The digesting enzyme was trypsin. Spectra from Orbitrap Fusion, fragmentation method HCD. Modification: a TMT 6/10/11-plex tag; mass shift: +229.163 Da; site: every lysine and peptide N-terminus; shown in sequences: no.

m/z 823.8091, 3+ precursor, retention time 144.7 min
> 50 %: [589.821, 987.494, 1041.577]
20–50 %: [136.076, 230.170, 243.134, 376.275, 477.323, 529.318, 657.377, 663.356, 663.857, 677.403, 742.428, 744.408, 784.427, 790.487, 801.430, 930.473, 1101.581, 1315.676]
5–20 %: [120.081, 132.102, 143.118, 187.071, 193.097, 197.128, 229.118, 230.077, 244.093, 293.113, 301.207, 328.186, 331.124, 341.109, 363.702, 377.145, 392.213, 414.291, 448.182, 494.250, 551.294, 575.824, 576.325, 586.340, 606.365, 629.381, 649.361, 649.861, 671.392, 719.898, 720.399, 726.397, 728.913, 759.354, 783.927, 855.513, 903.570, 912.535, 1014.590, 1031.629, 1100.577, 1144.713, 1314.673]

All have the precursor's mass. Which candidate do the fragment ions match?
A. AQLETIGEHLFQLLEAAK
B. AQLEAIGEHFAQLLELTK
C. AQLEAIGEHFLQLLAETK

AQLEAIGEHFLQLLAETK, listed as C. Matches (b and y ions) = 3 for A, 11 for B and 18 for C.

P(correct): 98%
Peak annotations:
120.08  immonium F
230.17  cleaved tag
301.21  b(1)
376.28  y(1)
477.32  y(2)
589.82  b(9)^2
606.37  y(3)
663.36  b(10)^2
663.86  b(10)^2 M+1
671.39  b(4)
677.40  y(4)
719.90  b(11)^2
720.40  b(11)^2 M+1
742.43  b(5)
783.93  b(12)^2
784.43  b(12)^2 M+1
790.49  y(5)
855.51  b(6)
903.57  y(6)
912.54  b(7)
1031.63  y(7)
1041.58  b(8)
1144.71  y(8)